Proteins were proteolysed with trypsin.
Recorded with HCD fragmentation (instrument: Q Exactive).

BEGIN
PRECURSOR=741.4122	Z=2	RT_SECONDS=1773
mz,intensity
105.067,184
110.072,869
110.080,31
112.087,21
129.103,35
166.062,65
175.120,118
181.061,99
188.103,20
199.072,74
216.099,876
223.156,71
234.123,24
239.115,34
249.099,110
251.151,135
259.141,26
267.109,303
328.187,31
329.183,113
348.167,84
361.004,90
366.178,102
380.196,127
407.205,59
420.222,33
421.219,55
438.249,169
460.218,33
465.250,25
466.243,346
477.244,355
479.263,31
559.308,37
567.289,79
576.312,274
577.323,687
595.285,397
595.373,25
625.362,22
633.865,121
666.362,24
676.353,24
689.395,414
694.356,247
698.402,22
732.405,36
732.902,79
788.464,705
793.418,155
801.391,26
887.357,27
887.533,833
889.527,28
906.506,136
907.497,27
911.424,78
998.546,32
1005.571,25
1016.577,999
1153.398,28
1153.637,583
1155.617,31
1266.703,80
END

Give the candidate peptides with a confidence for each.
SQIHEVVLVGGSTR - near certain

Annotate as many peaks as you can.
immonium H 110.072; immonium R-17 112.087; y1 175.120; a2 188.103; b2-17 199.072; b2 216.099; internal IH-28 223.156; internal HE-28 239.115; internal HE-18 249.099; internal IH 251.151; y2-17 259.141; internal HE 267.109; internal EVV 328.187; b3 329.183; internal HEV-18 348.167; internal HEV 366.178; internal IHE 380.196; y4 420.222; a4 438.249; y5-17 460.218; internal HEVV 465.250; b4 466.243; y5 477.244; internal IHEV 479.263; a5 567.289; y6 576.312; y11^2+ 577.323; b5 595.285; y12^2+ 633.865; a6 666.362; y7 689.395; b6 694.356; precursor-18^2+ 732.405; precursor-17^2+ 732.902; y8 788.464; b7 793.418; y9 887.533; b8 906.506; b9 1005.571; y10 1016.577; y11 1153.637

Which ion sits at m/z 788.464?
Ion: y8. m/z: 788.464. Corresponds to the last 8 residues (VLVGGSTR), charge 1+.

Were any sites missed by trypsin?
Missed cleavages: none.

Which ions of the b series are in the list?
b2, b3, b4, b5, b6, b7, b8 and b9.